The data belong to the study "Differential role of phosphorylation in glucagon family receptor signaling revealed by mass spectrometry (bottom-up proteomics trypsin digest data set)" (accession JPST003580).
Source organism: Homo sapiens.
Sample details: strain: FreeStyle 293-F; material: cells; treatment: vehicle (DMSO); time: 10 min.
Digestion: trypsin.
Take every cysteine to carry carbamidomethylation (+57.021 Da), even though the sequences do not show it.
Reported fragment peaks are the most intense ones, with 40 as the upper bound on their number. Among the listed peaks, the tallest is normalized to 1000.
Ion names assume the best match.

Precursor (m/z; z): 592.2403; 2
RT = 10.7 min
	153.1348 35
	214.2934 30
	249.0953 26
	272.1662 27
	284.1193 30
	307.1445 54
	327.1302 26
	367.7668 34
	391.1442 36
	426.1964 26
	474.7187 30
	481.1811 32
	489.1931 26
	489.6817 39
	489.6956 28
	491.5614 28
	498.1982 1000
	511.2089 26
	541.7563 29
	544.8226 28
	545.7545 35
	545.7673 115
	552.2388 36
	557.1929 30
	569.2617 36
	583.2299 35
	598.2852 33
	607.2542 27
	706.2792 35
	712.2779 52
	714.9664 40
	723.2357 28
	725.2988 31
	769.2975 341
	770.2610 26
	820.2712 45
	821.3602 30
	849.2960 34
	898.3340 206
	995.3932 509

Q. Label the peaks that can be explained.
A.
mz,ion
307.1445,y(2)
489.1931,y(9)-H2O++
489.6817,y(9)-NH3++
489.6956,y(9)-H2O++ 13C
498.1982,y(9)++
552.2388,y(5)
583.2299,prec-H2O++
712.2779,y(6)
769.2975,y(7)
898.3340,y(8)
995.3932,y(9)

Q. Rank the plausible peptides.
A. STPEGCSSACK
Confidence in the match: 0.99

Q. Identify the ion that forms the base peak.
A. Ion: y(9)++. m/z: 498.1982. Corresponds to the last 9 residues (PEGCSSACK), charge 2+.